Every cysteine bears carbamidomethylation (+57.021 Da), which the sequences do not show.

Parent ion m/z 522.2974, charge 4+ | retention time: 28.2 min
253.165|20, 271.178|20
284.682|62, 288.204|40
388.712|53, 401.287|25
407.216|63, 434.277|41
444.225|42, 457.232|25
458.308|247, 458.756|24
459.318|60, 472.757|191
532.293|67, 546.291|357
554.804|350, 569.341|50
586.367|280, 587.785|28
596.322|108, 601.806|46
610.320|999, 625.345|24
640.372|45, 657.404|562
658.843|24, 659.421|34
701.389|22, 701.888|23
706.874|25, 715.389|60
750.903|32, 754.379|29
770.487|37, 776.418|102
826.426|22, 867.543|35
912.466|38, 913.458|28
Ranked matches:
1. LRPSANHPAFQPLAQGLLR	99%
Calculated mass: 2085.1596 Da; Precursor error: +0.4 ppm; Share of listed intensity explained: 78%; Bond coverage: 10 of 18; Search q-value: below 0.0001; Protein match: Homogentisate 1,2-dioxygenase (hmgA, Q1D8L9); Organism: Myxococcus xanthus
Peak labels: 610.32 b11(2+); 657.40 y6; 546.29 b10(2+); 586.37 y5; 458.31 y4; 472.76 b9(2+); 776.42 b7; 407.22 b11(3+); 715.39 b13(2+); 388.71 b7(2+); 569.34 y5-NH3; 601.81 b11-NH3(2+); 640.37 y6-NH3; 444.23 internal PAFQ; 434.28 y8(2+); 288.20 y2; 770.49 y7; 867.54 y8; 750.90 b14(2+); 401.29 y3; 706.87 b13-NH3(2+); 658.84 b12(2+); 253.17 b2-NH3; 271.18 y2-NH3

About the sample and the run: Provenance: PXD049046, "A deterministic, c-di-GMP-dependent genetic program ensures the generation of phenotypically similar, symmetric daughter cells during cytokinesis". The sample was prepared from Myxococcus xanthus. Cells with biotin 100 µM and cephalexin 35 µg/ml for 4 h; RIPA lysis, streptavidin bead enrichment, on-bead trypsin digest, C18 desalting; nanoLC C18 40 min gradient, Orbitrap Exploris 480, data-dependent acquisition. The sample: material: cells; treatment: biotin 100 µM and cephalexin 35 µg/ml; time: 4 h; medium: 1% CTT liquid medium; extract: streptavidin enrichment of biotinylated proteins, on-bead tryptic digest. Digestion was done with trypsin. For these measurements the instrument was Orbitrap Exploris 480 and fragmentation was done by HCD.